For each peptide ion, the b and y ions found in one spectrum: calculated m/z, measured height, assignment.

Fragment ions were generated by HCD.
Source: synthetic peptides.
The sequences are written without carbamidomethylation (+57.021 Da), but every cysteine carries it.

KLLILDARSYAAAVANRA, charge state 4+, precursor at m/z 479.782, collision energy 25
216.122 | 6 = y4^2+
265.656 | 21 = y5^2+
301.174 | 5 = y6^2+
336.693 | 1 = y7^2+
355.270 | 1 = b3
360.199 | 21 = y3
415.584 | 1 = b11^3+
431.236 | 100 = y4
439.263 | 2 = b12^3+
462.942 | 2 = b13^3+
468.354 | 3 = b4
530.305 | 34 = y5
587.353 | 8 = b10^2+
601.342 | 12 = y6
622.872 | 36 = b11^2+
658.390 | 78 = b12^2+
672.379 | 1 = y7
693.909 | 99 = b13^2+
696.465 | 3 = b6
743.443 | 7 = b14^2+

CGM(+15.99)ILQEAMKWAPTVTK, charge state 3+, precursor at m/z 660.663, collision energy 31
147.113 | 52 = y1
218.059 | 48 = b2
248.160 | 62 = y2
347.229 | 7 = y3
365.095 | 93 = b3
465.774 | 16 = y8^2+
478.179 | 23 = b4
531.294 | 5 = y9^2+
545.329 | 88 = y5
566.813 | 9 = y10^2+
591.263 | 15 = b5
616.366 | 55 = y6
631.334 | 19 = y11^2+
695.363 | 48 = y12^2+
719.321 | 15 = b6
751.905 | 100 = y13^2+
802.446 | 92 = y7
808.447 | 67 = y14^2+
881.965 | 29 = y15^2+
910.476 | 22 = y16^2+
930.541 | 35 = y8
1061.581 | 24 = y9
1132.618 | 15 = y10
1261.661 | 15 = y11

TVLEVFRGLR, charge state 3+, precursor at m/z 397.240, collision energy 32
175.119 | 12 = y1
201.123 | 12 = b2
324.701 | 2 = y5^2+
345.224 | 5 = y3
374.235 | 15 = y6^2+
438.756 | 16 = y7^2+
495.298 | 100 = y8^2+
544.832 | 11 = y9^2+

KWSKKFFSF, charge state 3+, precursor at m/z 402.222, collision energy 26
166.086 | 100 = y1
253.118 | 21 = y2
315.182 | 2 = b2
402.214 | 89 = b3
403.240 | 3 = b6^2+
445.742 | 5 = y7^2+
476.774 | 15 = b7^2+
520.290 | 57 = b8^2+
538.782 | 24 = y8^2+
658.404 | 2 = b5
675.350 | 4 = y5
803.445 | 1 = y6
805.472 | 2 = b6
890.477 | 2 = y7

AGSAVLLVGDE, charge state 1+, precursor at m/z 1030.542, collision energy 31
148.060 | 4 = y1
216.098 | 7 = b3
263.087 | 8 = y2
287.135 | 24 = b4
320.109 | 12 = y3
386.203 | 60 = b5
419.177 | 18 = y4
499.287 | 100 = b6
532.261 | 14 = y5
612.372 | 62 = b7
645.345 | 8 = y6
711.440 | 12 = b8

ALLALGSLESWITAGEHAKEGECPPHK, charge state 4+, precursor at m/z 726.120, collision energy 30
147.113 | 9 = y1
185.128 | 82 = b2
298.213 | 62 = b3
369.250 | 44 = b4
478.277 | 16 = y4
482.334 | 9 = b5
549.923 | 2 = y15^3+
576.777 | 2 = y10^2+
638.308 | 9 = y5
645.306 | 9 = y11^2+
693.369 | 2 = b20^3+
712.376 | 11 = b21^3+
738.338 | 29 = y13^2+
755.390 | 4 = b22^3+
759.364 | 9 = y20^3+
773.857 | 27 = y14^2+
788.374 | 9 = y21^3+
807.381 | 18 = y22^3+
824.372 | 100 = y7
845.076 | 18 = y23^3+
868.755 | 9 = y24^3+
880.923 | 71 = y16^2+
906.450 | 7 = y25^3+
953.415 | 9 = y8
955.546 | 7 = b10
973.963 | 36 = y17^2+
1017.479 | 62 = y18^2+
1082.000 | 40 = y19^2+
1138.542 | 16 = y20^2+
1152.547 | 4 = y10
1210.569 | 20 = y22^2+

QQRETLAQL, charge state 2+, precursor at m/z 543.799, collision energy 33
132.102 | 25 = y1
257.124 | 2 = b2
260.160 | 12 = y2
322.162 | 10 = b5^2+
331.198 | 3 = y3
378.704 | 11 = b6^2+
413.226 | 3 = b3
414.222 | 11 = b7^2+
478.251 | 7 = b8^2+
542.268 | 4 = b4
643.316 | 26 = b5
756.400 | 48 = b6
827.437 | 100 = b7
830.473 | 5 = y7
955.496 | 17 = b8
958.532 | 2 = y8

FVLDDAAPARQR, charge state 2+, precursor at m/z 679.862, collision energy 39
175.119 | 100 = y1
247.144 | 40 = b2
303.178 | 9 = y2
349.706 | 10 = y6^2+
385.225 | 88 = y7^2+
442.738 | 45 = y8^2+
556.794 | 16 = y10^2+
606.328 | 6 = y11^2+
627.369 | 19 = y5
661.319 | 11 = b6
698.406 | 7 = y6
769.443 | 10 = y7
884.470 | 8 = y8
999.497 | 7 = y9
1112.581 | 9 = y10